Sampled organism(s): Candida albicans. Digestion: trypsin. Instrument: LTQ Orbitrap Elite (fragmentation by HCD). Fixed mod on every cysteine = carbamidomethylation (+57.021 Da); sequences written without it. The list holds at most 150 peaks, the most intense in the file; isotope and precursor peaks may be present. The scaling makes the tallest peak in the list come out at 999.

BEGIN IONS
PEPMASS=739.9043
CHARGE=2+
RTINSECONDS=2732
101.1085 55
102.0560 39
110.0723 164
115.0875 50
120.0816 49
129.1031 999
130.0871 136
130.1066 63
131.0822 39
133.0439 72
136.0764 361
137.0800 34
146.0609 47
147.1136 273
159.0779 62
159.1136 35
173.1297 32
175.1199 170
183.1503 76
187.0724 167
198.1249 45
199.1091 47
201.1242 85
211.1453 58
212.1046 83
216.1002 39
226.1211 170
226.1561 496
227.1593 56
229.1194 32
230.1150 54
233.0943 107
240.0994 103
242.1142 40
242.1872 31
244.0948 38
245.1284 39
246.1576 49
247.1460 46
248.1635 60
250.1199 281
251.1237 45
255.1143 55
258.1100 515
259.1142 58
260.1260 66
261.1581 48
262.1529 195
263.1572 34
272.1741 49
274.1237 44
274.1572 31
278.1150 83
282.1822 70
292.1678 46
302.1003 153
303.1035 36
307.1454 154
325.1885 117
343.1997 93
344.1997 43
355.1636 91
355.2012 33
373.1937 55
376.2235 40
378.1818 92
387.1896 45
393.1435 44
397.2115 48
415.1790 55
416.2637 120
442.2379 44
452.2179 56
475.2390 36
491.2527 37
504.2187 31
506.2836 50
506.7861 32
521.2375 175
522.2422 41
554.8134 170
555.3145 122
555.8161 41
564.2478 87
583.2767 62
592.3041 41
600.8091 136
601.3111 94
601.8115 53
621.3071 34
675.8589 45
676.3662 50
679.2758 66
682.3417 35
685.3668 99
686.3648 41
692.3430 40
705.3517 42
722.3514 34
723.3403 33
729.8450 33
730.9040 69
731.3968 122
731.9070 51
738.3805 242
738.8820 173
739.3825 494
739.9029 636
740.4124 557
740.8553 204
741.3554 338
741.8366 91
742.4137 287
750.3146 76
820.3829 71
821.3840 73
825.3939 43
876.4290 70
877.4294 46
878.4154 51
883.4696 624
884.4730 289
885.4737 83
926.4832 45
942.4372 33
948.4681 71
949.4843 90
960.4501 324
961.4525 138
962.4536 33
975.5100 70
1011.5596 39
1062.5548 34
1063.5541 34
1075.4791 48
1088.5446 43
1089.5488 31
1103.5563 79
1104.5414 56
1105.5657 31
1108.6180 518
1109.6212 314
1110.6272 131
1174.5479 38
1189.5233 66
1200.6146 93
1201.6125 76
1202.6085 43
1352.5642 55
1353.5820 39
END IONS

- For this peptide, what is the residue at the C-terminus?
  It is arginine (R).

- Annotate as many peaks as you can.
  175.1199 = y1, 416.2637 = y3, 685.3668 = y6, 883.4696 = y8, 442.2379 = y8 2+, 1011.5596 = y9, 506.2836 = y9 2+, 1108.6180 = y10, 554.8134 = y10 2+, 187.0724 = b2, 258.1100 = b3, 1063.5541 = b11, 240.0994 = b3-H2O, 676.3662 = b7-NH3, 102.0560 = a1, 159.0779 = a2, 230.1150 = a3, 730.9040 = parent-H2O 2+, 731.3968 = parent-NH3 2+, 739.9029 = parent 2+, 282.1822 = internal AIP, 101.1085 = K immonium, 259.1142 = b3 isotope, 506.7861 = y9 2+ isotope, 555.3145 = y10 2+ isotope, 555.8161 = y10 2+ 2nd isotope, 686.3648 = y6 isotope, 884.4730 = y8 isotope, 885.4737 = y8 2nd isotope, 1109.6212 = y10 isotope, 1110.6272 = y10 2nd isotope

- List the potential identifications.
  EGAIPKPTPGDQLR
Confidence: 99%
Other possibilities: none
Another precursor seems to contribute: KYNDPLADADACK/2 at m/z 740.85, with 147.1136 = y1, 292.1678 = b2, 307.1454 = y2, 378.1818 = y3, 521.2375 = b4, 564.2478 = y5, 679.2758 = y6, 750.3146 = y7, 960.4501 = y9, 1075.4791 = y10, 1174.5479 = b11, 1189.5233 = y11